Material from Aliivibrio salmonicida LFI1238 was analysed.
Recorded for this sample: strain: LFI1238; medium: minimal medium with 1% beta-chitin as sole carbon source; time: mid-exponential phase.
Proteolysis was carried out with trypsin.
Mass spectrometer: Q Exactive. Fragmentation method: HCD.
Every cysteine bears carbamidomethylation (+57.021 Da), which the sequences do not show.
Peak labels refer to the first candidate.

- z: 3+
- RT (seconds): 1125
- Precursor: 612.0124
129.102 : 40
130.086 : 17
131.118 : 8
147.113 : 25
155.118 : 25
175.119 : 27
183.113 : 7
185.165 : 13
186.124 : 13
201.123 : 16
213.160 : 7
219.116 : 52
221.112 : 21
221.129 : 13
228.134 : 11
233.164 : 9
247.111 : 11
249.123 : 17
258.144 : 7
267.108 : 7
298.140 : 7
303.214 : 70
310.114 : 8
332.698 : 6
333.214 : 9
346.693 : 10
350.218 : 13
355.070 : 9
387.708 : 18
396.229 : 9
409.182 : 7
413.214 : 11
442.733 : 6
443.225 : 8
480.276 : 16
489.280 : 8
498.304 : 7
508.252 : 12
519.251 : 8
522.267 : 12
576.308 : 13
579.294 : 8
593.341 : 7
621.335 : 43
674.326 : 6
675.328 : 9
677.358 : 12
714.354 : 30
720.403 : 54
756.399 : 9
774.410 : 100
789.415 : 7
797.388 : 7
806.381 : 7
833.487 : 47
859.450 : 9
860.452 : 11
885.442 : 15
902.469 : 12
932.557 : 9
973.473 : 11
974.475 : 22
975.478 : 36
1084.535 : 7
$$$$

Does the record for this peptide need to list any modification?
The answer is no.

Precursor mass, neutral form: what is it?
1833.015 Da, calculated as (m/z − 1.00728) × 3.

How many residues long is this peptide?
It has 17 residues.

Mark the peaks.
175.12 y1
185.17 a2
213.16 b2
228.13 VQ internal
303.21 y2
310.11 HGD internal
350.22 b3
387.71 y7^2
409.18 HGDV internal
442.73 y8-H2O^2
443.23 y8-NH3^2
522.27 b5
576.31 y5
593.34 a6
621.34 b6
677.36 y6
720.40 b7
756.40 y7-H2O
774.41 y7
833.49 b8
885.44 y8-NH3
902.47 y8
932.56 b9

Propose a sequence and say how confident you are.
{"VIHGDVVLVQPTGTDKR": "very high"}

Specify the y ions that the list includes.
y1, y2, y5, y6, y7 and y8.

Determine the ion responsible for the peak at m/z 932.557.
The ion at m/z 932.557 is b9, corresponding to the first 9 residues (VIHGDVVLV), charge 1+.